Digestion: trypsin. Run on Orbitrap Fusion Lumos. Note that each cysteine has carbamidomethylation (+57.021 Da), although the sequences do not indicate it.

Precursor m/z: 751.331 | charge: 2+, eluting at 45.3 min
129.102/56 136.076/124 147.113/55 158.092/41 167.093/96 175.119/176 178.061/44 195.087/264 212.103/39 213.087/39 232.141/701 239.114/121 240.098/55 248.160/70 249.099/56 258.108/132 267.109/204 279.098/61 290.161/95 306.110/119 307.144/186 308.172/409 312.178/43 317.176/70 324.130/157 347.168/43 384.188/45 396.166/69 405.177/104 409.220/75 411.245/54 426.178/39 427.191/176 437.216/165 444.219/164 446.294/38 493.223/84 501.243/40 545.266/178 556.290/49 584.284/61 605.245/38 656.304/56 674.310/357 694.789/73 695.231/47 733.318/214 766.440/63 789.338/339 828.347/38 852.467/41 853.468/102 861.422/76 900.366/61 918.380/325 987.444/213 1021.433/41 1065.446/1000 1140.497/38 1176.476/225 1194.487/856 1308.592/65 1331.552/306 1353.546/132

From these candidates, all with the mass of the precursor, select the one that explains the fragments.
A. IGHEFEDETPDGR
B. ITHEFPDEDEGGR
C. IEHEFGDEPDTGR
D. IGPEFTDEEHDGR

IGHEFEDETPDGR, candidate A.

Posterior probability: 0.99
Fragment matches: 175.119 (y1); 232.141 (y2); 347.168 (y3); 444.219 (y4); 545.266 (y5); 674.310 (y6); 789.338 (y7); 918.380 (y8); 1065.446 (y9); 1194.487 (y10); 1331.552 (y11); 694.789 (y12^2+); 308.172 (b3); 437.216 (b4); 584.284 (b5); 828.347 (b7); 158.092 (y1-NH3); 427.191 (y4-NH3); 656.304 (y6-H2O); 900.366 (y8-H2O); 1176.476 (y10-H2O); 290.161 (b3-H2O); 409.220 (a4); 556.290 (a5); 167.093 (GH-CO internal); 195.087 (GH internal); 213.087 (PD internal); 239.114 (HE-CO internal); 249.099 (HE-H2O internal); 267.109 (HE internal); 324.130 (GHE internal)